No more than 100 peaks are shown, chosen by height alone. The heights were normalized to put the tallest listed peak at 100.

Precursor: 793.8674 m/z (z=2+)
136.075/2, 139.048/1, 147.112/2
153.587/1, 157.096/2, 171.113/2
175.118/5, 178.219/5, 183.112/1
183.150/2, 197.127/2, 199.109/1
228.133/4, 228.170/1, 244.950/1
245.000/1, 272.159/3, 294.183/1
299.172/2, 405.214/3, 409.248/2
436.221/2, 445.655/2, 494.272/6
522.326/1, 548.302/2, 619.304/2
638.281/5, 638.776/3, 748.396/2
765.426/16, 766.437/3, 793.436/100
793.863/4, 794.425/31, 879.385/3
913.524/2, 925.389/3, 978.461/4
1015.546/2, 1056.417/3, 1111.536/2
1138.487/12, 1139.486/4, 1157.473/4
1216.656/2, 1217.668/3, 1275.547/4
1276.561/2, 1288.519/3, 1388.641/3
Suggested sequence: TPLHC(+57.02)VMEVDTER, high
Elemental formula: C65H107N19O23S2
Theoretical neutral mass: 1585.7229 Da
Precursor mass error: -1.6 ppm
Bond coverage: 8 of 12
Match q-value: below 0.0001
From protein: ATP-binding cassette sub-family F member 2 (ABCF2, Q9UG63)
Measured neutral mass: 1585.720 Da
Peaks accounted for: y1 at 175.118, y3 at 405.214, y5 at 619.304, y7 at 879.385, y8 at 978.461, y9 at 1138.487, y10 at 1275.547, y10(2+) at 638.281, y11 at 1388.641, b2 at 199.109, b3-H2O at 294.183, a2 at 171.113, y9+i at 1139.486, y10+i at 1276.561
Further peaks fit a co-eluting peptide: GVAAMTMDEDYQQK, 2+, precursor 793.84. Ions: y1 at 147.112, b3 at 228.133, b4 at 299.172, y7 at 925.389, y10 at 1288.519

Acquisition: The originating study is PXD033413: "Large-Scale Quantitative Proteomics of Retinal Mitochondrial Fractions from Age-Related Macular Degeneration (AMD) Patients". Sample from Homo sapiens. Sample details: material: retinal pigment epithelium, organelle-enriched fraction; clinical group: early AMD (Minnesota Grading System stage 2). Proteolysis: trypsin. MS instrument: Orbitrap Fusion Lumos.